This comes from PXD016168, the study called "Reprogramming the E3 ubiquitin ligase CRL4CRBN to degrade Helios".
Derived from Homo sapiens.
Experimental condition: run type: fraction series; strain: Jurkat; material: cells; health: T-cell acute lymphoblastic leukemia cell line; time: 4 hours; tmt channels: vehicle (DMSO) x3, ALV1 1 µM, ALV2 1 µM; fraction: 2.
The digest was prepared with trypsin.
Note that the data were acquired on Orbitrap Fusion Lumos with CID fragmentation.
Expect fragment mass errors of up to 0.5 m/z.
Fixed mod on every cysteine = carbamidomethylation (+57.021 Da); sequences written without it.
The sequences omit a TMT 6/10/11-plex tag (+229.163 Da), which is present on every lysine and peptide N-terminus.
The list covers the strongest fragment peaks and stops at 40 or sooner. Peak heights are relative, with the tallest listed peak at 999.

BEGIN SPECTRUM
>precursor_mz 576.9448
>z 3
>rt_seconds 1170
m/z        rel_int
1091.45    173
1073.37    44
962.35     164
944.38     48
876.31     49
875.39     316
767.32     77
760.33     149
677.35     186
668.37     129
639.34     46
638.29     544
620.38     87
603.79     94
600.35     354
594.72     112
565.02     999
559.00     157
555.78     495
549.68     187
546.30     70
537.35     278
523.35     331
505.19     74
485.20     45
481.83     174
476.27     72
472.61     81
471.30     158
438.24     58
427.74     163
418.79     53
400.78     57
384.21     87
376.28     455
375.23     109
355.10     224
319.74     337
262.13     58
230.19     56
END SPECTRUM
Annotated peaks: 376.28: y1 +K, 523.35: y2 +M(ox), 262.13: y2++, 638.29: y3 +D, 319.74: y3++, 767.32: y4 +E, 384.21: y4++, 427.74: y5++ +S, 485.20: y6++ +D, 565.02: y7++ +C, 471.30: b2 +QI, 600.35: b3 +E, 760.33: b4 +C, 875.39: b5 +D, 438.24: b5++, 962.35: b6 +S, 481.83: b6++, 1091.45: b7 +E, 546.30: b7++, 603.79: b8++ +D, 505.19: y2-H2O, 620.38: y3-H2O, 418.79: y5-H2O++, 476.27: y6-H2O++, 944.38: b6-H2O, 472.61: b6-H2O++, 1073.37: b7-H2O, 537.35: b7-H2O++, 594.72: b8-H2O++, 668.37: b9-H2O++, 677.35: b9++ or y9-H2O++, 639.34: y3 isotope, 876.31: b5 isotope
ID: QIECDSEDM(ox)K
Chance of being right: 99%
Modifications: oxidation on M9
Precursor mass error: +0.8 ppm
Matched intensity: 83%
Backbone bonds with an ion: 8 of 9
Source protein: THO complex subunit 1 (THOC1, Q96FV9)
Position in protein: 601-610
Taxon: Homo sapiens
Precursor neutral mass: 1727.813 Da
Order not shown by the fragments: Q1-I2